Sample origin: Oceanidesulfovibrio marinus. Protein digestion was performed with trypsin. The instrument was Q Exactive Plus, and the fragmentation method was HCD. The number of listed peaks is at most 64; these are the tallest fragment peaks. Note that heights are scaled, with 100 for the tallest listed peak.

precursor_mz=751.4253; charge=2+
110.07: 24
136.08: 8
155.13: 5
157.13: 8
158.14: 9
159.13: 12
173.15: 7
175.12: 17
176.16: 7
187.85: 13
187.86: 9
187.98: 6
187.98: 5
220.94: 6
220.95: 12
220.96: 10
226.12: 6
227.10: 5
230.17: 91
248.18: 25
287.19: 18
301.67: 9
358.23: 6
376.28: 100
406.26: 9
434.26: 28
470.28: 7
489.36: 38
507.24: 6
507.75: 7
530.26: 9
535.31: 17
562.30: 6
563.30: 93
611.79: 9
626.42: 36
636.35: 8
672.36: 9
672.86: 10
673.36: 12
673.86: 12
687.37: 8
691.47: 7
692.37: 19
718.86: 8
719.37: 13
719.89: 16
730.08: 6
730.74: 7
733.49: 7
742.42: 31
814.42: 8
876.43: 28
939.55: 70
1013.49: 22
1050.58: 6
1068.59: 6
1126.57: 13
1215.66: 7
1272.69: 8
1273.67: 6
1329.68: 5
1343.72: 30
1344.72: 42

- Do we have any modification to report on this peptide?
  Yes, it carries a TMT 6/10/11-plex tag on the N-terminus and a TMT 6/10/11-plex tag on K9.

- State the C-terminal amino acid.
  Lysine, i.e. K.

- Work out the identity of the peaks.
  376.28 -> y1 +K[TMT6plex] | 489.36 -> y2 +L | 626.42 -> y3 +H | 939.55 -> y6 +PSE | 470.28 -> y6(2+) | 1068.59 -> y7 +E | 1215.66 -> y8 +F | 287.19 -> b1 +[TMT6plex]-G | 434.26 -> b2 +F | 563.30 -> b3 +E | 876.43 -> b6 +PSE | 1013.49 -> b7 +H | 507.24 -> b7(2+) | 1126.57 -> b8 +L | 1050.58 -> y7-H2O | 406.26 -> a2 | 535.31 -> a3 | 742.42 -> precursor-H2O(2+) | 227.10 -> EP internal | 110.07 -> imm. H | 230.17 -> whole tag | 507.75 -> b7(2+)+i

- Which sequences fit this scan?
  {"[TMT6plex]-GFEPSEHLK[TMT6plex]": 0.99}

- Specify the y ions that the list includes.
  y1, y2, y3, y6, y7 and y8.

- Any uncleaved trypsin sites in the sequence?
  Zero missed sites.